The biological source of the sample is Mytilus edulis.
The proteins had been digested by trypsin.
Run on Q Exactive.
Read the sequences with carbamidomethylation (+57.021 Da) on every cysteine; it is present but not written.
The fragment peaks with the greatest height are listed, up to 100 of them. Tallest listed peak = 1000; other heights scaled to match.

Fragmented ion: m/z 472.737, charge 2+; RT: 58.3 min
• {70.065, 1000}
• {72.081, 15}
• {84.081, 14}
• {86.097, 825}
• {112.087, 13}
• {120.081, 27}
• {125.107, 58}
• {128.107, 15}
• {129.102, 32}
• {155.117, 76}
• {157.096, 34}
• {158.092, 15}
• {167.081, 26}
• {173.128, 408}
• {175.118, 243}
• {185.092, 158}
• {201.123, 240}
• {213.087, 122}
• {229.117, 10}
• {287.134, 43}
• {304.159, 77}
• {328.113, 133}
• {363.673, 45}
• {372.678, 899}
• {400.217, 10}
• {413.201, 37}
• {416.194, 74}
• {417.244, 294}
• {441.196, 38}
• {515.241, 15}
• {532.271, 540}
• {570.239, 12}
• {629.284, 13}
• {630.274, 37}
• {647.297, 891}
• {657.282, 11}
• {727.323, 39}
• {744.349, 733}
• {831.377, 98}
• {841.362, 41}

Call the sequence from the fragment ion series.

Precursor record: m/z 472.737 | charge 2+ | neutral mass 943.459 Da.

The y ladder begins at 19.018 (water plus a proton) and is read from the C-terminus:
y1 175.118: +156.100 = R
y2 304.159: +129.041 = E
y3 417.244: +113.085 = L/I
y4 532.271: +115.027 = D
y5 647.297: +115.026 = D
y6 744.349: +97.052 = P
y7 831.377: +87.028 = S
Mass difference, last y ion to MH+: 113.09 = L/I

With a proton (1.007) as the starting point, the b ladder from the N-terminus reads:
b2 201.123: +200.116 = maybe L/I + S, or T + V; order not shown
b4 413.201: +212.078 = maybe D + P; order not shown

So the match is LSPDDIER, and its mass works out to 943.461 Da. The mass differences alone cannot distinguish L from I.

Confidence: very strong, 99%
What each peak is: 70.065 [immonium P]; 372.678 [y6^2]; 647.297 [y5]; 86.097 [immonium L/I]; 744.349 [y6]; 532.271 [y4]; 173.128 [a2]; 417.244 [y3]; 175.118 [y1]; 201.123 [b2]; 185.092 [SP internal]; 328.113 [PDD internal]; 213.087 [PD internal]; 831.377 [y7]; 304.159 [y2]; 416.194 [y7^2]; 363.673 [y6-18^2]; 287.134 [y2-17]; 727.323 [y6-17]; 441.196 [PDDI internal]; 630.274 [y5-17]; 413.201 [b4]; 157.096 [SP-28 internal]; 167.081 [SP-18 internal]; 515.241 [y4-17]; 158.092 [y1-17]; 112.087 [immonium R-17]; 629.284 [y5-18]; 570.239 [PDDIE internal]; 229.117 [DI internal]; 400.217 [y3-17]